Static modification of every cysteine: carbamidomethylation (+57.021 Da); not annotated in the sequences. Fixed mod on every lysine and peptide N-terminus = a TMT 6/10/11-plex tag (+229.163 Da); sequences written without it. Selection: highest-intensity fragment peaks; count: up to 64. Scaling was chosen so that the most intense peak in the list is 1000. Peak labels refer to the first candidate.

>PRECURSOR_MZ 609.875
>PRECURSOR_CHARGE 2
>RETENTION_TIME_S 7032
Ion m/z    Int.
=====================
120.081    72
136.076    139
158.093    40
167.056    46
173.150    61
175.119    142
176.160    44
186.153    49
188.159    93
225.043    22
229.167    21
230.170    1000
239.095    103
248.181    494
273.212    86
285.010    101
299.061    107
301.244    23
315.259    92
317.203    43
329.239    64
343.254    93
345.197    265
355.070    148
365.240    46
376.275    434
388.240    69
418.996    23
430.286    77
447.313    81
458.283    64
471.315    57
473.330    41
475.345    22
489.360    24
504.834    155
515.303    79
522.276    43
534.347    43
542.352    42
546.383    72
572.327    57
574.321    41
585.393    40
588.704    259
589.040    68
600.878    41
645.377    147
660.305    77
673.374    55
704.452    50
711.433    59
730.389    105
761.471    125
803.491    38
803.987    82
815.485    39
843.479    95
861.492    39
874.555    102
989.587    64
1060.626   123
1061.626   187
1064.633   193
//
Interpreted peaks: intact tag at 230.17, y1 at 376.28, b1 at 345.20, a5 at 645.38, y6 at 761.47, b6 at 730.39, y7 at 874.56, b7 at 843.48, b3 at 515.30, a2 at 430.29, y3 at 546.38, b2 at 458.28, b4 at 572.33, b5 at 673.37, y5 at 704.45, a1 at 317.20, precursor-H2O^2+ at 600.88, a7 at 815.49, y2 at 489.36
ID: DLGGTGIK
Match confidence: very high, 99%
Not ruled out: none
Mods: only the fixed ones; Intensity explained: 42%; Bonds covered: 7 of 7; Source protein: KICSTOR complex protein SZT2 (SZT2, Q5T011); Location: 1177-1184; Species: Homo sapiens; Neutral mass: 1217.735 Da; Order not shown by the fragments: none

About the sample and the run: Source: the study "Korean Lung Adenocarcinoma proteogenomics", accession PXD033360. Sample: Homo sapiens. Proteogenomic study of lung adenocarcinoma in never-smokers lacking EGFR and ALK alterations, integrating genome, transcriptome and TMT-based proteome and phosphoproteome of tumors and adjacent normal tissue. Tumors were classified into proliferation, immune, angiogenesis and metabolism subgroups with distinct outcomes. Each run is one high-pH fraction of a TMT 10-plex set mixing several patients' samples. Recorded for this sample: material: lung tissue; clinical group: never-smoker lung adenocarcinoma without EGFR or ALK alteration; extract: tryptic peptides, high-pH reversed-phase fraction, global proteome; fraction: 1. Protease for the digest: trypsin. The fragmentation method was HCD, and the measurements were made on Q Exactive.